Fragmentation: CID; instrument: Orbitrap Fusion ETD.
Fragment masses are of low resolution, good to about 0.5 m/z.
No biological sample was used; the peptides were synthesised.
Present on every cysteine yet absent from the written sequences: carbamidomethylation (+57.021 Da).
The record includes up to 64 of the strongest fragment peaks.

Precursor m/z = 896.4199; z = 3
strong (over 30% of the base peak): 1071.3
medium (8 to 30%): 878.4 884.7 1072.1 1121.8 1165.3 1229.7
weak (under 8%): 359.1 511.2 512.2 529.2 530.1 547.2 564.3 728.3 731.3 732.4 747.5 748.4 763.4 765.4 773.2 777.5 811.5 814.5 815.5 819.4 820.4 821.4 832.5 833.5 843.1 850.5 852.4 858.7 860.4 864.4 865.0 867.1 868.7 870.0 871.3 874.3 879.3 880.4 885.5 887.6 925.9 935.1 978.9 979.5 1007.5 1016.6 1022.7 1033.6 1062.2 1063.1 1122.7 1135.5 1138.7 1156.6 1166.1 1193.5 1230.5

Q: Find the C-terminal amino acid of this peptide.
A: K (lysine).

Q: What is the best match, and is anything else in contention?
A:
1. NDESTPSPTEVHSLCTISNQETIK [very strong]

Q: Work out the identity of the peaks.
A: 819.4 is y7, 815.5 is y14 2+, 1022.7 is y18 2+, 1071.3 is y19 2+, 1121.8 is y20 2+, 1165.3 is y21 2+, 1229.7 is y22 2+, 359.1 is b3, 547.2 is b5, 878.4 is b16 2+, 935.1 is b17 2+, 529.2 is b5-H2O, 820.4 is y7 M+1

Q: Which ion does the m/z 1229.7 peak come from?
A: The peak at m/z 1229.7 belongs to y22 2+, i.e. the last 22 residues (ESTPSPTEVHSLCTISNQETIK), charge 2+.

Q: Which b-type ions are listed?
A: b3, b5, b16 and b17.

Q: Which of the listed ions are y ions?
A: y7, y14, y18, y19, y20, y21 and y22.